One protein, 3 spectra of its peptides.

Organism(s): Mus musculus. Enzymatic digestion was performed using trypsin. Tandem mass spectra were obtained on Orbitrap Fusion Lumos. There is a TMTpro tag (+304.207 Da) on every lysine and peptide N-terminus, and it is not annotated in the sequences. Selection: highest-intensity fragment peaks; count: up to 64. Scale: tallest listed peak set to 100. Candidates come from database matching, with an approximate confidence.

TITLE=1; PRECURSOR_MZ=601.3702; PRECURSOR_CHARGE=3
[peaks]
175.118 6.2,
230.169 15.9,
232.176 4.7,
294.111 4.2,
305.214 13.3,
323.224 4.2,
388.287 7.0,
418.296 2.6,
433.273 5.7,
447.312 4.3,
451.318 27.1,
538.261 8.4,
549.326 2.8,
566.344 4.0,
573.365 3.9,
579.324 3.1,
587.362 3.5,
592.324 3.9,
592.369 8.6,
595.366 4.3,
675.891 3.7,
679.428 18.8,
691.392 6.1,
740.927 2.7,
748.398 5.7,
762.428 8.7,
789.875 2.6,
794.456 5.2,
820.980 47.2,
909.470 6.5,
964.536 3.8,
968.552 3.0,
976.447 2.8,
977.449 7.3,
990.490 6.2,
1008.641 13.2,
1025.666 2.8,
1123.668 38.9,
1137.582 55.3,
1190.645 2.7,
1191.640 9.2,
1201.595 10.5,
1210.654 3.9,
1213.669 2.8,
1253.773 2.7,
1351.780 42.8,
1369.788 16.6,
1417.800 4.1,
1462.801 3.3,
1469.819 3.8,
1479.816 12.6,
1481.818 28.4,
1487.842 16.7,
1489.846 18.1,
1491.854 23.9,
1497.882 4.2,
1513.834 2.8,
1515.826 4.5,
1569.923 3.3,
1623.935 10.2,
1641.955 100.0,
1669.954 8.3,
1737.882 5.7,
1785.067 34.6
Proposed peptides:
* KRDDLDK | 98%
Peak assignments: 305.214 = tag ion; 447.312 = b2(2+); 451.318 = y1; 566.344 = y2; 595.366 = p-H2O(3+); 679.428 = y3; 794.456 = y4; 1008.641 = b3; 1123.668 = b4; 1351.780 = b6

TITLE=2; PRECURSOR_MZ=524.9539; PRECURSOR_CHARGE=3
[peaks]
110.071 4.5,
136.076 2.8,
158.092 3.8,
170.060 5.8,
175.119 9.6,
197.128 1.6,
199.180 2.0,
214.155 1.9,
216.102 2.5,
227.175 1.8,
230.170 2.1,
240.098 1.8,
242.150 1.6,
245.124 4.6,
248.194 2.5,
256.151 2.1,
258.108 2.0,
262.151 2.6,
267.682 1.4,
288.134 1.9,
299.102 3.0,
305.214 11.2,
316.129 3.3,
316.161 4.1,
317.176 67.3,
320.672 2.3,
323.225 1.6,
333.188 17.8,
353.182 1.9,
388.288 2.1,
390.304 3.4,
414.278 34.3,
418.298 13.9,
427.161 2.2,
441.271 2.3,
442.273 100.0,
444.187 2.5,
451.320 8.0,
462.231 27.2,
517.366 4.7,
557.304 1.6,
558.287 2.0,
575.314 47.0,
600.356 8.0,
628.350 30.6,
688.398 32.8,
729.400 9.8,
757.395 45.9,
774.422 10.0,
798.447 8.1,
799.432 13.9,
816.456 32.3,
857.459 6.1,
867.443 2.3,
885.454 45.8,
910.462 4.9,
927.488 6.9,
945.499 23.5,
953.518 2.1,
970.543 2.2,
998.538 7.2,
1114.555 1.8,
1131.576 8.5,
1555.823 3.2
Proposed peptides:
* HWEQLLEASR | 99%
Peak assignments: 110.071 = imm(H); 158.092 = y1-NH3; 175.119 = y1; 199.180 = internal-LL-CO; 214.155 = internal-QL-CO; 227.175 = internal-LL; 240.098 = internal-EQ-H2O; 242.150 = internal-QL; 245.124 = y2-NH3; 258.108 = internal-EQ; 262.151 = y2; 288.134 = internal-WE-CO; 305.214 = tag ion; 316.129 = internal-WE; 316.161 = y3-NH3; 333.188 = y3; 414.278 = a1; 442.273 = b1; 444.187 = internal-WEQ; 462.231 = y4; 557.304 = y5-H2O; 558.287 = y5-NH3; 575.314 = y5; 600.356 = a2; 628.350 = b2; 688.398 = y6; 729.400 = a3; 757.395 = b3; 798.447 = y7-H2O; 799.432 = y7-NH3; 816.456 = y7; 857.459 = a4; 867.443 = b4-H2O; 885.454 = b4; 927.488 = y8-H2O; 945.499 = y8; 970.543 = a5; 998.538 = b5; 1114.555 = y9-NH3; 1131.576 = y9

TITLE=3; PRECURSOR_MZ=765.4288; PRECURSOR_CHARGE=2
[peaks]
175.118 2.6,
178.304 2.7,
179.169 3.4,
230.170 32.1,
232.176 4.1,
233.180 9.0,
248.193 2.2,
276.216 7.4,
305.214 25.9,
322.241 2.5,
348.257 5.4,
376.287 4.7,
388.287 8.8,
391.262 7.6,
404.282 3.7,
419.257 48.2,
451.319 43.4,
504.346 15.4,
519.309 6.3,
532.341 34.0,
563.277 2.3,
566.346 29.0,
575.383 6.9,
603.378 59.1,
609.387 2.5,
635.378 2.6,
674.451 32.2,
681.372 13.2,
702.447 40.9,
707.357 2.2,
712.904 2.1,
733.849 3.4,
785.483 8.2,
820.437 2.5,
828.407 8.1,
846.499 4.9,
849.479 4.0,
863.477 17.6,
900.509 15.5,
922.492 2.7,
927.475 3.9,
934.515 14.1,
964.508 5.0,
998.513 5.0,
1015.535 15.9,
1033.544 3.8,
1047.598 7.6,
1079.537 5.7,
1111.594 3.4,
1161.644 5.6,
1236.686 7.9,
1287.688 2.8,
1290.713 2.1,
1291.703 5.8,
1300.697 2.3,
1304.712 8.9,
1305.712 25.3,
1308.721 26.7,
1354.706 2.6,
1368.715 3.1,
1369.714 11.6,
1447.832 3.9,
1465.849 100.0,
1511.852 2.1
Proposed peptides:
* NLAVM(ox)DDK | 99%
Peak assignments: 305.214 = tag ion; 391.262 = a1; 419.257 = b1; 451.319 = y1; 504.346 = a2; 532.341 = b2; 566.346 = y2; 575.383 = a3; 603.378 = b3; 674.451 = a4; 681.372 = y3; 702.447 = b4; 785.483 = b5-CH4SO; 828.407 = y4; 849.479 = b5; 863.477 = y5-CH4SO; 900.509 = b6-CH4SO; 927.475 = y5; 934.515 = y6-CH4SO; 964.508 = b6; 998.513 = y6; 1015.535 = b7-CH4SO; 1047.598 = y7-CH4SO; 1079.537 = b7; 1111.594 = y7

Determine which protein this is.
Spectrin alpha chain, erythrocytic 1 (Spta1, P08032).